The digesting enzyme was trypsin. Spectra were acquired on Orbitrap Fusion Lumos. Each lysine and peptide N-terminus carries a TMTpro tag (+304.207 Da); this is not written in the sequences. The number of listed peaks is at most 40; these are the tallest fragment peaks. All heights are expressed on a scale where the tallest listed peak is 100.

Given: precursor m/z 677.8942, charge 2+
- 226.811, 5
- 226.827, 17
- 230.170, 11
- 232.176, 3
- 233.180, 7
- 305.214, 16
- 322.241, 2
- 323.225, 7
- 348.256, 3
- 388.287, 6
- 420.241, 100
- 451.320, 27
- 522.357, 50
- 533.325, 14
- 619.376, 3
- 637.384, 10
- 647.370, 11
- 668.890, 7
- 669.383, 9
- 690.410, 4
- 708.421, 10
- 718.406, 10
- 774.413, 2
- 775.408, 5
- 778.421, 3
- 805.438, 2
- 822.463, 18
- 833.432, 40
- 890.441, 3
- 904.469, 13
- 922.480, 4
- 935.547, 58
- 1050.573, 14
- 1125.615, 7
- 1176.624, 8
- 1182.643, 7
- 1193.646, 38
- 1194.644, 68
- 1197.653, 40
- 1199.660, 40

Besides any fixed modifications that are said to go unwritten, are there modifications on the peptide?
Yes, this peptide carries deamidation on N1.

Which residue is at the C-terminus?
Lysine, written K.

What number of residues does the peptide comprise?
7 residues.

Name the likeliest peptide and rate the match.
{"N[Deamidated]INADAK": "confident, 99%"}

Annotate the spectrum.
| m/z | ion |
|---|---|
| 305.214 | whole tag |
| 420.241 | b1 |
| 451.320 | y1 |
| 522.357 | y2 |
| 533.325 | b2 |
| 619.376 | a3 |
| 637.384 | y3 |
| 647.370 | b3 |
| 668.890 | p-H2O(2+) |
| 669.383 | p-NH3(2+) |
| 690.410 | y4-H2O |
| 708.421 | y4 |
| 718.406 | b4 |
| 805.438 | y5-NH3 |
| 822.463 | y5 |
| 833.432 | b5 |
| 904.469 | b6 |
| 935.547 | y6 |

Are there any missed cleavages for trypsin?
No, none.

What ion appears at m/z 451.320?
Peak m/z 451.320 -> y1: the last residue (K), charge 1+.